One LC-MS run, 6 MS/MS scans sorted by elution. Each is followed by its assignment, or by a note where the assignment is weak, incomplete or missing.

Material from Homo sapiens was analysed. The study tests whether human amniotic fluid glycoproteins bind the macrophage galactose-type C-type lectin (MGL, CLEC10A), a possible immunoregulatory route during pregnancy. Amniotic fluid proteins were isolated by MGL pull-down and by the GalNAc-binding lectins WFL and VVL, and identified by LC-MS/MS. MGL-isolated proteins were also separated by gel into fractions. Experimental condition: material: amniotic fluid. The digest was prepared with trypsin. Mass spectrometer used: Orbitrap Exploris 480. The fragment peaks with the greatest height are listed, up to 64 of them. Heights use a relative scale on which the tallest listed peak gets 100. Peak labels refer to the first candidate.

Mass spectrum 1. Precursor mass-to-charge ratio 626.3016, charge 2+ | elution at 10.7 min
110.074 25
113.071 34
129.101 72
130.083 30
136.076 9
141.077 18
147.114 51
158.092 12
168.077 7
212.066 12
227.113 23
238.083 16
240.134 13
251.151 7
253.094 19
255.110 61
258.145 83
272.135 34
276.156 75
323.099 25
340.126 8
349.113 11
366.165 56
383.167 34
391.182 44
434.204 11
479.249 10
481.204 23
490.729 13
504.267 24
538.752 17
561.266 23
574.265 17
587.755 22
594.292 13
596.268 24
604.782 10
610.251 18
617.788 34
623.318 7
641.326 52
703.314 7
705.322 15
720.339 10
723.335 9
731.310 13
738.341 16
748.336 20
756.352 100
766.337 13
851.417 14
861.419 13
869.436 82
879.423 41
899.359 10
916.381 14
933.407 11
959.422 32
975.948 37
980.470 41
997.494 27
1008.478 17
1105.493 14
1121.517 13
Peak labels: 147.114 = y1 +K, 276.156 = y2 +E, 391.182 = y3 +D, 504.267 = y4 +I, 641.326 = y5 +H, 756.352 = y6 +D, 869.436 = y7 +I, 997.494 = y8 +Q, 255.110 = b2 +[Delta:H(2)C(2)]-NN, 383.167 = b3 +Q, 748.336 = b6 +IDH, 861.419 = b7 +I, 1105.493 = b9 +DE, 129.101 = y1-H2O, 258.145 = y2-H2O, 623.318 = y5-H2O, 738.341 = y6-H2O, 980.470 = y8-NH3, 238.083 = b2-NH3, 731.310 = b6-NH3, 959.422 = b8-NH3, 113.071 = a1, 227.113 = a2, 720.339 = a6, 617.788 = prec-NH3++, 251.151 = HI internal, 253.094 = DH internal, 481.204 = DHID internal, 110.074 = immonium H
Peptide candidates:
1. [Delta:H(2)C(2)]-NNQIDHIDEK [90%]
Calculated mass: 1250.5891 Da
Measured neutral mass: 1250.589 Da

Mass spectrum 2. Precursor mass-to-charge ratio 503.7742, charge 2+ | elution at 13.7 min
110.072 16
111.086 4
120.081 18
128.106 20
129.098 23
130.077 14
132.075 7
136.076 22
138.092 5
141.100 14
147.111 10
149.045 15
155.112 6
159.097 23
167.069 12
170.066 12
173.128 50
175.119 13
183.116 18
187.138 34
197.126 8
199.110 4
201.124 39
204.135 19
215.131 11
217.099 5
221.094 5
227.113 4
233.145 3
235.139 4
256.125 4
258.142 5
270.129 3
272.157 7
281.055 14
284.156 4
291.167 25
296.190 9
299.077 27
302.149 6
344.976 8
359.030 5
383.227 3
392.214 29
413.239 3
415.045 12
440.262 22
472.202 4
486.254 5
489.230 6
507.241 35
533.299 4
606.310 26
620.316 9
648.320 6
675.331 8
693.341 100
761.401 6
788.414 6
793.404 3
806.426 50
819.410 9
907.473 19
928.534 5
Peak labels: none made
Peptide candidates: unidentified
Measured neutral mass: 1005.534 Da

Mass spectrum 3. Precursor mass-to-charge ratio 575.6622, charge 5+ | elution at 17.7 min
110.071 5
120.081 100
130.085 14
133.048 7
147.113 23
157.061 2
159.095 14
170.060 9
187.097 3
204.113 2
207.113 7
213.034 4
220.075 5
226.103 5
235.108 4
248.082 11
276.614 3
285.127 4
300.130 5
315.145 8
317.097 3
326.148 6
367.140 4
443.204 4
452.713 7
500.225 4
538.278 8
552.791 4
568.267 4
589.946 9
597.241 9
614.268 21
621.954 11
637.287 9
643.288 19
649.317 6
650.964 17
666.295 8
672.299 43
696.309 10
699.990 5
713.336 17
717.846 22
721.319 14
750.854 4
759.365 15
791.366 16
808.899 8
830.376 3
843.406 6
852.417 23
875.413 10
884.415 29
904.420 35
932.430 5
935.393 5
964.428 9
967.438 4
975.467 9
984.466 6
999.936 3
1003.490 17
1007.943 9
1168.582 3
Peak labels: 147.113 = y1 +K, 984.466 = y7, 1168.582 = y9 +AL, 649.317 = y10++ +E, 717.846 = y11++ +H, 791.366 = y12++ +M[Oxidation], 884.415 = y14++ +SV, 589.946 = y14+++, 964.428 = y15++ +C[Carbamidomethyl], 643.288 = y15+++, 1007.943 = y16++ +S, 672.299 = y16+++, 721.319 = y17+++ +F, 315.145 = b2 +WQ, 443.204 = b3 +Q, 500.225 = b4 +G, 614.268 = b5 +N, 713.336 = b6 +V, 130.085 = y1-NH3, 830.376 = y6-NH3, 967.438 = y7-NH3, 759.365 = y12-CH4SO++, 852.417 = y14-CH4SO++, 875.413 = y14-H2O++, 932.430 = y15-CH4SO++, 597.241 = b5-NH3, 696.309 = b6-NH3, 207.113 = FS-CO internal, 235.108 = FS internal, 300.130 = QGN internal, 110.071 = immonium H, 120.081 = immonium F
Peptide candidates:
1. WQQGNVFSC[Carbamidomethyl]SVM[Oxidation]HEALHNH[Carbamidomethyl]YTQK [55%]
2. WQQGNVFSC[Carbamidomethyl]SVM[Oxidation]HEALH[Carbamidomethyl]NHYTQK [15%]
Measured neutral mass: 2873.275 Da

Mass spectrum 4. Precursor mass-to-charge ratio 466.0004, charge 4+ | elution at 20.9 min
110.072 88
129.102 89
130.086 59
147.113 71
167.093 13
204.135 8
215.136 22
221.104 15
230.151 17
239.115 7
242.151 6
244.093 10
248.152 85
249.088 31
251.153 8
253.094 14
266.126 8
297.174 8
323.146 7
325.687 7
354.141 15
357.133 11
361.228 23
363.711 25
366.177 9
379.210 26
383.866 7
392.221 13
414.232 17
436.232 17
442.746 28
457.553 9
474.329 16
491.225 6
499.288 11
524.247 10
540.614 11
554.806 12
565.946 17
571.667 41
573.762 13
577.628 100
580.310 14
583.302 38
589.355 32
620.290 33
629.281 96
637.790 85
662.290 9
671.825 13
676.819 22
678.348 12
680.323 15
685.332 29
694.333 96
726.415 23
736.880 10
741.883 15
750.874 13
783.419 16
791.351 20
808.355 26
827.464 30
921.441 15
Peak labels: 147.113 = y1 +K, 474.329 = y4 +IIT, 589.355 = y5 +D, 726.415 = y6 +H, 363.711 = y6++, 827.464 = y7 +T, 414.232 = y7++, 540.614 = y13+++, 583.302 = y14+++ +Q, 242.151 = b2 +LQ, 436.232 = b3 +H[Carbamidomethyl], 678.348 = b5 +LE, 921.441 = b7 +NE, 694.333 = b11++, 750.874 = b12++ +I, 129.102 = y1-H2O, 130.086 = y1-NH3, 230.151 = y2-H2O, 685.332 = b11-H2O++, 354.141 = THD internal, 366.177 = HDI internal, 110.072 = immonium H
Peptide candidates:
1. LQH[Carbamidomethyl]LENELTHDIITK [40%]
2. LQHLE[Carbamidomethyl]NELTHDIITK [20%]
3. [Carbamidomethyl]-LQHLENELTHDIITK [10%]
4. LQHLENE[Carbamidomethyl]LTHDIITK [5%]
Measured neutral mass: 1859.972 Da

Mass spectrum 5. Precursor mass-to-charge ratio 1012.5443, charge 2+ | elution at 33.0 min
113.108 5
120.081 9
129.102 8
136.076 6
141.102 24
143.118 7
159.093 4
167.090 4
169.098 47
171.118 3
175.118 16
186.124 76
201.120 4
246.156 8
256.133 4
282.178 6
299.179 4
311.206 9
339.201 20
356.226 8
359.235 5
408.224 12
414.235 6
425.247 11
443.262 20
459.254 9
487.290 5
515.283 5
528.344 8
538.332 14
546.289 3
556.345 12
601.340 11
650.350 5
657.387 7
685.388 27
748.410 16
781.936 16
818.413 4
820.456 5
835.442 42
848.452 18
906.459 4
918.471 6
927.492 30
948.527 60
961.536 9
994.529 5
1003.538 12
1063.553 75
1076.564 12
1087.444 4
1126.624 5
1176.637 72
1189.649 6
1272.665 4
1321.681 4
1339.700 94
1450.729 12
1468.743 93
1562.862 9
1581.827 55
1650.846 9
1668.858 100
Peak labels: 175.118 = y1 +R, 246.156 = y2 +A, 601.340 = y5 +NQI, 748.410 = y6 +F, 835.442 = y7 +S, 948.527 = y8 +L, 1063.553 = y9 +D, 1176.637 = y10 +L, 1339.700 = y11 +Y, 1468.743 = y12 +E, 1581.827 = y13 +L, 1668.858 = y14 +S, 927.492 = y15++ +K[Carbamidomethyl], 356.226 = b3 +GLK[Carbamidomethyl], 443.262 = b4 +S, 556.345 = b5 +L, 685.388 = b6 +E, 848.452 = b7 +Y, 961.536 = b8 +L, 1076.564 = b9 +D, 1189.649 = b10 +L, 818.413 = y7-NH3, 1321.681 = y11-H2O, 1450.729 = y12-H2O, 1650.846 = y14-H2O, 339.201 = b3-NH3, 425.247 = b4-H2O, 538.332 = b5-H2O, 143.118 = a2, 820.456 = a7, 1003.538 = prec-H2O++, 515.283 = K[Carbamidomethyl]SLE internal, 120.081 = immonium F, 136.076 = immonium Y
Peptide candidates:
1. GLK[Carbamidomethyl]SLEYLDLSFNQIAR [75%]
Measured neutral mass: 2023.074 Da

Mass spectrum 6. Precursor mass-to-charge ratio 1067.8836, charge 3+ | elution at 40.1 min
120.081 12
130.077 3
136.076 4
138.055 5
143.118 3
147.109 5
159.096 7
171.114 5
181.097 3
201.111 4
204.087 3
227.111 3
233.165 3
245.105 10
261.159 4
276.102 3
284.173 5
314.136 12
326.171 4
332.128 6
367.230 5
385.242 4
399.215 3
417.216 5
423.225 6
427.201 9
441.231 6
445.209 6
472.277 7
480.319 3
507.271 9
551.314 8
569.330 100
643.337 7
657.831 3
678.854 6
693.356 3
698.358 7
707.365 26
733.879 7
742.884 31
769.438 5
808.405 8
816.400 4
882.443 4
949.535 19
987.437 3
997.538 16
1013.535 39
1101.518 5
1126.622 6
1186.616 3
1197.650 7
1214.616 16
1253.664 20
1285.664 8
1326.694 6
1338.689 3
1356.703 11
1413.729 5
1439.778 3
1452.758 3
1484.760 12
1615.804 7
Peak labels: 472.277 = y4, 569.330 = y5 +P, 1013.535 = y9, 507.271 = y9++, 1126.622 = y10 +I, 1197.650 = y11 +A, 1326.694 = y12 +E, 1439.778 = y13 +L, 171.114 = b2 +AV, 385.242 = b4 +LT, 1214.616 = b11, 1285.664 = b12 +A, 643.337 = b12++, 1356.703 = b13 +A, 678.854 = b13++, 1413.729 = b14 +G, 707.365 = b14++, 1484.760 = b15 +A, 742.884 = b15++, 1615.804 = b16 +M, 808.405 = b16++, 551.314 = y5-H2O, 949.535 = y9-CH4SO, 367.230 = b4-H2O, 480.319 = b5-H2O, 1338.689 = b13-H2O, 698.358 = b14-H2O++, 733.879 = b15-H2O++, 143.118 = a2, 233.165 = FL-CO internal, 261.159 = FL internal, 326.171 = PEV internal, 332.128 = PM[Oxidation]S internal, 423.225 = PPEV internal, 445.209 = IPM[Oxidation]S internal, 120.081 = immonium F
Peptide candidates:
1. AVLTIDEK[Carbamidomethyl]GTEAAGAMFLEAIPM[Oxidation]SIPPEVK [40%]
2. AVLTIDE[Carbamidomethyl]KGTEAAGAMFLEAIPM[Oxidation]SIPPEVK [10%]
3. AVLTIDEKGTE[Carbamidomethyl]AAGAMFLEAIPM[Oxidation]SIPPEVK [10%]
4. AVLTID[Carbamidomethyl]EKGTEAAGAMFLEAIPM[Oxidation]SIPPEVK [10%]
Measured neutral mass: 3200.629 Da